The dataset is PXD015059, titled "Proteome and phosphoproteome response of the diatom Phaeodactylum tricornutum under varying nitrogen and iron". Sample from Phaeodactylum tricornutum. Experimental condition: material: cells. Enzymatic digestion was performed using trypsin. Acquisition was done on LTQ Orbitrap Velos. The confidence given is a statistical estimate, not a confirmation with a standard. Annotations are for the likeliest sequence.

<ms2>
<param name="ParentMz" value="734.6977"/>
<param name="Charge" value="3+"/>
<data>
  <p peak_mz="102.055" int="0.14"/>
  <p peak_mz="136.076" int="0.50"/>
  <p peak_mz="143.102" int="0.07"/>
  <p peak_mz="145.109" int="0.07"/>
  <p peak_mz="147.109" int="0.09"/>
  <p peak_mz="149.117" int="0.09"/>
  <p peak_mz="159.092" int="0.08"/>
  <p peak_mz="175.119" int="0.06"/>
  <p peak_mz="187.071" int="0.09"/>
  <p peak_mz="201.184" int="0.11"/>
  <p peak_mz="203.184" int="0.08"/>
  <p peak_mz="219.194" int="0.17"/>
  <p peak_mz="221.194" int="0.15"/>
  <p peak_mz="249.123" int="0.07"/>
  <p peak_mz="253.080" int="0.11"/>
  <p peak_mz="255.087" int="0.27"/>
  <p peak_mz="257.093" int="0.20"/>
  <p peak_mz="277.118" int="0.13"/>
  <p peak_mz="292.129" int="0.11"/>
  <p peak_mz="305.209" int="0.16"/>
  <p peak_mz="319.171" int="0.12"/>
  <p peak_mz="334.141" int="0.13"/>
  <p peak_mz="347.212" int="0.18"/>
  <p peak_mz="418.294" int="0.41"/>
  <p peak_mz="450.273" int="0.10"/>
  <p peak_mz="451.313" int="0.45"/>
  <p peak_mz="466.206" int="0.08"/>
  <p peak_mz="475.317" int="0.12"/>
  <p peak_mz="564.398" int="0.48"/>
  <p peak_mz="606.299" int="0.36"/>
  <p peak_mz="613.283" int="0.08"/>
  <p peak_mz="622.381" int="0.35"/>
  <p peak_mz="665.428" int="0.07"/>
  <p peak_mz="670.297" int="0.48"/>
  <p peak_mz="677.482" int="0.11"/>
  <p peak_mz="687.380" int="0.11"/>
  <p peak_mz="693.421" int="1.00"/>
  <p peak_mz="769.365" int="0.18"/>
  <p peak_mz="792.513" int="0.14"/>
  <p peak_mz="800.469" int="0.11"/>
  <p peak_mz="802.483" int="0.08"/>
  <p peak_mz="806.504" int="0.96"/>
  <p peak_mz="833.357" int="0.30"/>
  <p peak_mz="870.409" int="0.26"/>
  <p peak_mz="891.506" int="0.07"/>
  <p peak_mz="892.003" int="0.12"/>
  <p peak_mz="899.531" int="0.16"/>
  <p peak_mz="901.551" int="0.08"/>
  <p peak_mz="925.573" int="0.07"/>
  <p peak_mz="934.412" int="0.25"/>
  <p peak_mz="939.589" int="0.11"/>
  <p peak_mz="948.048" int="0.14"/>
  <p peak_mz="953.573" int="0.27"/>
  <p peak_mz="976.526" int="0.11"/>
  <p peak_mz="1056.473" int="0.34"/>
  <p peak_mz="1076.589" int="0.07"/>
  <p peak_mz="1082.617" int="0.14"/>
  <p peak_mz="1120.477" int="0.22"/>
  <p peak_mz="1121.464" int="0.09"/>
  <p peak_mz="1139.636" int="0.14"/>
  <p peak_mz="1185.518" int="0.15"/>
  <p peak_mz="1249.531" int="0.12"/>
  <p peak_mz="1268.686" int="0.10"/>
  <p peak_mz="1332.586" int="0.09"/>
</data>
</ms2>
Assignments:
  175.119 y1
  319.171 y3
  466.206 y4
  670.297 y6
  833.357 y7
  934.412 y8
  1120.477 y10
  418.294 b1
  475.317 b2
  622.381 b3
  693.421 b4
  806.504 b5
  953.573 b6
  1082.617 b7
  1139.636 b8
  1268.686 b9
  606.299 y6-CH4SO
  769.365 y7-CH4SO
  870.409 y8-CH4SO
  1056.473 y10-CH4SO
  1185.518 y11-CH4SO
  1332.586 y12-CH4SO
  665.428 a4
  925.573 a6
  187.071 internal-EG
  249.123 internal-FE-CO
  277.118 internal-FE
  334.141 internal-FEG
  102.055 imm E
  136.076 imm Y
  305.209 cleaved tag
Peptide call: (itraq8)-IGFALFEGETYGFM(ox)GSR [confident, 99%]
Modifications: an iTRAQ 8-plex tag on the N-terminus and oxidation on M14; Theoretical neutral mass: 2201.0770 Da; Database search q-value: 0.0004; Source protein: Nicastrin (PHATRDRAFT_43532, B7FSJ4); Location: 311-327; Organism: Phaeodactylum tricornutum